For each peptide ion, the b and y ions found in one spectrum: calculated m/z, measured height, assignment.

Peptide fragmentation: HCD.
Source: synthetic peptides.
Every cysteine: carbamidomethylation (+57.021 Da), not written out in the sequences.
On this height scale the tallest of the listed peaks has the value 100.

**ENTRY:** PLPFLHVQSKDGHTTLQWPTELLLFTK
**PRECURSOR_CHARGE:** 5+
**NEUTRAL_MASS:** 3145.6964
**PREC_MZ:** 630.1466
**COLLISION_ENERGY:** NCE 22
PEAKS
634.0074,100 "b17+++"; 531.3157,81 "y9++"; 211.1441,59 "b2+"; 696.0338,42 "b18+++"; 1061.6241,30 "y9+"; 621.3970,26 "y5+"
863.5237,24 "y7+"; 508.3130,24 "y4+"; 950.5074,22 "b17++"; 734.4811,21 "y6+"; 624.3553,19 "y10++"; 964.5714,19 "y8+"
395.2289,11 "y3+"; 805.0815,9 "b21+++"; 248.1605,6 "y2+"; 631.8482,6 "b11++"; 842.7762,6 "b22+++"; 591.3212,6 "b16+++"
367.7442,5 "y6++"; 762.0673,4 "b20+++"; 311.2021,3 "y5++"; 147.1128,3 "y1+"; 886.4781,2 "b16++"; 880.4709,2 "b23+++"
979.5272,2 "y25+++"; 629.0121,1 "y16+++"; 432.2655,1 "y7++"; 353.2078,1 "b6++"

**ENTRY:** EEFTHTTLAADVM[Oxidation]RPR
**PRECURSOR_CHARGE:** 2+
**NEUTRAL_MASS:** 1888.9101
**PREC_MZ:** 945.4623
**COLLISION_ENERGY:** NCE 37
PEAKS
272.1717,100 "y2+"; 259.0925,83 "b2+"; 644.2675,54 "b5+"; 745.3151,50 "b6+"; 1216.5481,42 "b11+"; 175.1190,32 "y1+"
1030.4840,29 "b9+"; 674.3766,28 "y5+"; 959.4469,27 "b8+"; 406.1609,27 "b3+"; 428.2728,18 "y3+"; 846.3629,17 "b7+"
931.4778,15 "y8+"; 1101.5211,13 "b10+"; 507.2086,11 "b4+"; 1246.6572,9 "y11+"

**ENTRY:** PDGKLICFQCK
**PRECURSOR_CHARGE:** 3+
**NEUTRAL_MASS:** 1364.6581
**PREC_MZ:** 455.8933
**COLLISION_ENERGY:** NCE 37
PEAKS
307.1435,100 "y2+"; 742.3011,65 "y5+"; 582.2704,41 "y4+"; 855.3851,35 "y6+"; 147.1128,33 "y1+"; 398.2034,27 "b4+"
511.2875,22 "b5+"; 213.0870,21 "b2+"; 435.2020,21 "y3+"; 968.4692,21 "y7+"; 270.1085,12 "b3+"; 256.1474,5 "b5++"
624.3715,5 "b6+"; 784.4022,4 "b7+"; 577.2964,2 "y9++"; 634.8099,1 "y10++"; 548.7857,1 "y8++"

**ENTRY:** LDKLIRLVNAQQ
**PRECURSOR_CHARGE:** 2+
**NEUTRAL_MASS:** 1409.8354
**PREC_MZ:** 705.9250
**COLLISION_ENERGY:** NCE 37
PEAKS
147.0764,100 "y1+"; 470.2973,52 "b4+"; 941.5527,49 "y8+"; 1065.6779,49 "b9+"; 1054.6367,40 "y9+"; 1136.7150,38 "b10+"
739.4825,37 "b6+"; 951.6349,31 "b8+"; 828.4686,30 "y7+"; 1264.7736,23 "b11+"; 357.2133,23 "b3+"; 852.5665,22 "b7+"
533.3426,18 "b9++"; 275.1350,15 "y2+"; 370.2449,14 "b6++"; 568.8611,14 "b10++"; 229.1183,14 "b2+"; 583.3813,11 "b5+"
1182.7317,9 "y10+"; 476.3211,6 "b8++"; 346.1721,5 "y3+"; 1297.7587,4 "y11+"; 426.7869,4 "b7++"; 460.2150,3 "y4+"
632.8904,3 "b11++"; 591.8695,1 "y10++"

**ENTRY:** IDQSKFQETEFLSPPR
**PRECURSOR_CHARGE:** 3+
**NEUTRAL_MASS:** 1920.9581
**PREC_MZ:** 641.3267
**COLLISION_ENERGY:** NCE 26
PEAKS
456.2565,100 "y4+"; 716.4090,51 "y6+"; 569.3406,50 "y5+"; 369.2245,46 "y3+"; 904.9443,32 "y15++"; 847.4308,26 "b7+"
603.7855,22 "b10++"; 845.4516,19 "y7+"; 1206.5637,17 "b10+"; 229.1183,15 "b2+"; 783.4016,13 "y13++"; 677.3197,13 "b11++"
976.4734,10 "b8+"; 946.4993,9 "y8+"; 539.2642,8 "b9++"; 357.1768,6 "b3+"; 272.1717,6 "y2+"; 1353.6321,5 "b11+"
572.3038,5 "b5+"; 739.8856,4 "y12++"; 1077.5211,4 "b9+"; 777.3777,4 "b13++"; 1075.5419,4 "y9+"; 719.3723,4 "b6+"
358.7081,4 "y6++"; 175.1190,4 "y1+"; 488.7404,4 "b8++"; 444.2089,4 "b4+"; 733.8618,3 "b12++"; 285.1739,3 "y5++"
185.1159,3 "y3++"; 228.6319,3 "y4++"; 1350.6688,1 "y11+"; 423.2294,1 "y7++"

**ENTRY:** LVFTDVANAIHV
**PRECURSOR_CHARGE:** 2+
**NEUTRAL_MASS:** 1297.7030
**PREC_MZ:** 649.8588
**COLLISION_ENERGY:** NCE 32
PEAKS
255.1452,100 "y2+"; 213.1598,79 "b2+"; 1086.5579,78 "y10+"; 838.4418,51 "y8+"; 624.3464,48 "y6+"; 939.4894,47 "y9+"
723.4148,28 "y7+"; 553.3093,21 "y5+"; 439.2664,17 "y4+"; 368.2292,16 "y3+"; 360.2282,8 "b3+"; 576.3028,4 "b5+"
1185.6262,4 "y11+"

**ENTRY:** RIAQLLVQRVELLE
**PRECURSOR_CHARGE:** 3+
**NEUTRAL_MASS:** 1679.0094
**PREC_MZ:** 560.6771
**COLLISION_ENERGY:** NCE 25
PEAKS
710.4434,100 "b12++"; 766.9854,91 "b13++"; 653.9013,41 "b11++"; 148.0604,36 "y1+"; 261.1445,15 "y2+"; 582.3722,11 "b5+"
695.4563,6 "b6+"; 985.5677,6 "y8+"; 886.4993,5 "y7+"; 589.3800,5 "b10++"; 469.2881,4 "b4+"; 348.2318,4 "b6++"
539.8458,4 "b9++"; 291.6897,3 "b5++"; 758.4407,2 "y6+"; 374.2286,2 "y3+"; 397.7660,2 "b7++"; 235.1477,1 "b4++"
794.5247,1 "b7+"; 503.2711,1 "y4+"; 493.2875,1 "y8++"; 1098.6517,1 "y9+"; 602.3396,1 "y5+"; 341.2296,1 "b3+"
443.7533,1 "y7++"